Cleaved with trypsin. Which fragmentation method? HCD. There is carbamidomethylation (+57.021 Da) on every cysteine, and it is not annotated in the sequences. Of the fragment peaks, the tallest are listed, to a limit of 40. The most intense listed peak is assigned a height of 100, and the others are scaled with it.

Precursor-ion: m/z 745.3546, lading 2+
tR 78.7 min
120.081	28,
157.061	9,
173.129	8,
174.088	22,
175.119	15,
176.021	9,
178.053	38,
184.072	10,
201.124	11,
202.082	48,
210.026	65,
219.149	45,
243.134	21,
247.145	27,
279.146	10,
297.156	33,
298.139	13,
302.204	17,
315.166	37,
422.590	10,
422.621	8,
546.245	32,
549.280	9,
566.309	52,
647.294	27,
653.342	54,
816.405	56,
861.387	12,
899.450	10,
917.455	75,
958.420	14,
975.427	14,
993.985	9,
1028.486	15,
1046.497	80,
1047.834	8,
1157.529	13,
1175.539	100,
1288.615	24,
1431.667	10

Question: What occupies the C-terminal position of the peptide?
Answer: R, arginine.

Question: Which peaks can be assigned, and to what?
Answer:
| m/z | ion |
|---|---|
| 1175.54 | y9 |
| 1046.50 | y8 |
| 917.46 | y7 |
| 816.41 | y6 |
| 653.34 | y5 |
| 566.31 | y4 |
| 202.08 | b2 |
| 315.17 | b3 |
| 297.16 | b3-H2O |
| 120.08 | F immonium |
| 1288.62 | y10 |
| 174.09 | a2 |
| 243.13 | internal LE |
| 175.12 | y1 |
| 1028.49 | y8-H2O |
| 298.14 | b3-NH3 |
| 1157.53 | y9-H2O |
| 201.12 | internal SL |
| 184.07 | b2-H2O |
| 899.45 | y7-H2O |
| 549.28 | y4-NH3 |
| 173.13 | internal SL-CO |

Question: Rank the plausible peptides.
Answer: NSLEETYSPFFR (near certain, 99%)